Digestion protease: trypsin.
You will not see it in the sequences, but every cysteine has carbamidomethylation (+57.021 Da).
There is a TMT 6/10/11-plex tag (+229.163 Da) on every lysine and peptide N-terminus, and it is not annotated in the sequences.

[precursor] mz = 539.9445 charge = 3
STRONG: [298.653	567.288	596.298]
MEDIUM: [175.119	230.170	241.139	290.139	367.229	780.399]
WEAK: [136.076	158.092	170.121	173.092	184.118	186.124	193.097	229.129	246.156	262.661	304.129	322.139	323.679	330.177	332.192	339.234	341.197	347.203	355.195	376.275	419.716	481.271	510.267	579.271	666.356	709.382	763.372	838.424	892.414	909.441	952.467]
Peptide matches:
1) HNDLENVGYTAR: very strong, 99%
Modifications: only the fixed ones
Chemical formula: C66[13C]4H109N20[15N]O23
Mass error: +0.4 ppm
Share of listed intensity explained: 92%
Cleavages seen: 11 of 11
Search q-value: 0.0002
Order not shown by the fragments: none
Annotated peaks: 298.653 = b3^2+, 596.298 = b3, 567.288 = y5, 367.229 = b1, 175.119 = y1, 241.139 = b2^2+, 230.170 = whole tag, 780.399 = y7, 290.139 = b3-NH3^2+, 666.356 = y6, 709.382 = b4, 838.424 = b5, 136.076 = Y immonium, 355.195 = b4^2+, 419.716 = b5^2+, 481.271 = b2, 510.267 = y4, 347.203 = y3, 158.092 = y1-NH3, 330.177 = y3-NH3, 952.467 = b6, 909.441 = y8, 184.118 = b1^2+, 229.129 = y2-NH3, 763.372 = y7-NH3, 339.234 = a1, 173.092 = int(TA), 304.129 = int(GYT-H2O), 322.139 = int(GYT), 892.414 = y8-NH3, 246.156 = y2, 579.271 = b3-NH3